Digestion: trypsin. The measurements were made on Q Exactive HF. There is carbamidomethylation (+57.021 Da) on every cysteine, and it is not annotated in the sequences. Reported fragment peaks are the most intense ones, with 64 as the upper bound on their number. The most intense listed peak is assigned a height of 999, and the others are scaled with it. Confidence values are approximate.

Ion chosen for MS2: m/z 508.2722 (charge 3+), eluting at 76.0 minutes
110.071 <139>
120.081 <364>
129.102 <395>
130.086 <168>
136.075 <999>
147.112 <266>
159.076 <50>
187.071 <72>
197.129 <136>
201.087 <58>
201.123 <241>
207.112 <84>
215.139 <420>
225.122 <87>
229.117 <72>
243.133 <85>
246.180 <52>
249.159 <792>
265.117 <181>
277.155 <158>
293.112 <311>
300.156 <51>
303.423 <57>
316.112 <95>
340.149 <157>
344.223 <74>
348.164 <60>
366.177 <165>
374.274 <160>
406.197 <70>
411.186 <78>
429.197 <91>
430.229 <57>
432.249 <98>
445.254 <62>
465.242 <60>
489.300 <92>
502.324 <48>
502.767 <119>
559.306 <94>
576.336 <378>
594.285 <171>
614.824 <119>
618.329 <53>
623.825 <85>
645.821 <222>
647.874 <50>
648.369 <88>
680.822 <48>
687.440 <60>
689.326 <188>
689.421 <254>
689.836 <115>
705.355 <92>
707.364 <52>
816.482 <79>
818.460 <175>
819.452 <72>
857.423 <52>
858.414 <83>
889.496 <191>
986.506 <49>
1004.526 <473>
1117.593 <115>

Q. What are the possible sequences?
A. LYEIDAELSDKVK
Estimated confidence: very strong, 99%

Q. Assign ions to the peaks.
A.
y1-H2O	129.10
y1-NH3	130.09
immonium Y	136.08
y1	147.11
internal DA-CO	159.08
internal DA	187.07
internal AE	201.09
internal LS	201.12
internal EI-CO	215.14
internal EI-H2O	225.12
internal ID	229.12
internal EI	243.13
y2	246.18
a2	249.16
internal YE-CO	265.12
b2	277.16
internal YE	293.11
internal IDA	300.16
internal DAE	316.11
y3	374.27
b3	406.20
internal EIDA	429.20
internal SDKV	430.23
y8 2+	445.25
y4	489.30
y9 2+	502.77
y10 2+	559.31
y5	576.34
y11-H2O 2+	614.82
y11 2+	623.83
y6	689.42
b6	705.36
y7	818.46
y8	889.50
y9-H2O	986.51
y9	1004.53
y10	1117.59

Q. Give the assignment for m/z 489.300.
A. At m/z 489.300: y4, corresponding to the last 4 residues (DKVK), charge 1+.

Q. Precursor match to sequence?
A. Calc. m/z 508.2715, error +1.4 ppm.